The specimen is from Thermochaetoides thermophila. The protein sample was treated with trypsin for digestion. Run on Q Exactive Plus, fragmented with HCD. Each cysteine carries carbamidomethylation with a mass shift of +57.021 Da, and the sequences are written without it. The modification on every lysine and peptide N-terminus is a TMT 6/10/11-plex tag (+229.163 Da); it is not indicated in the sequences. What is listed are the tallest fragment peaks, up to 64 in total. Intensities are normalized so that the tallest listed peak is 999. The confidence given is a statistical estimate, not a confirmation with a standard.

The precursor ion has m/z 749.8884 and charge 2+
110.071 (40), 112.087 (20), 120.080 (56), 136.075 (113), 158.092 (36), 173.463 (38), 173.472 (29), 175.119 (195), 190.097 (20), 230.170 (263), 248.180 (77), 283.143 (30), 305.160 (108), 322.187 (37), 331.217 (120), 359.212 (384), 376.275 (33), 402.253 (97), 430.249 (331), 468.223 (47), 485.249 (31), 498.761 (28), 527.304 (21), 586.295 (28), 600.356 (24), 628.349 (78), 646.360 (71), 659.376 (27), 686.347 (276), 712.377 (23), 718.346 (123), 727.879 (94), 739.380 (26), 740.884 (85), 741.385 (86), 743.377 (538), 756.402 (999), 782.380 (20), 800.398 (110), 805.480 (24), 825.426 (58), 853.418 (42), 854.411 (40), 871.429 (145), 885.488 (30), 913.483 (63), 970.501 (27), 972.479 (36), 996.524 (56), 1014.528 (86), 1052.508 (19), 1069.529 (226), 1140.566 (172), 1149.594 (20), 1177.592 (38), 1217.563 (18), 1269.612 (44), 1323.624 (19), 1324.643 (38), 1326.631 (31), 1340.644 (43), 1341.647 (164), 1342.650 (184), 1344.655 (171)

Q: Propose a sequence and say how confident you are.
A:
#1 EAPTN(+0.98)GLTYFR	confident, 99%

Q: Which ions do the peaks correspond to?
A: 756.40 y6, 743.38 b5, 359.21 b1, 430.25 b2, 230.17 whole tag, 1069.53 y9, 175.12 y1, 1140.57 y10, 871.43 y7, 331.22 a1, 136.08 Y immonium, 800.40 b6, 305.16 y2-NH3, 402.25 a2, 1014.53 b8, 741.39 parent-H2O++ isotope, 740.88 parent-H2O++, 628.35 b4, 913.48 b7, 120.08 F immonium, 996.52 b8-H2O, 468.22 y3-NH3, 853.42 y7-H2O, 1177.59 b9, 322.19 y2, 972.48 y8, 158.09 y1-NH3, 485.25 y3, 885.49 a7, 586.30 y4, 739.38 y6-NH3, 600.36 a4, 527.30 b3, 112.09 R-NH3 immonium, 1149.59 a9, 782.38 b6-H2O, 1052.51 y9-NH3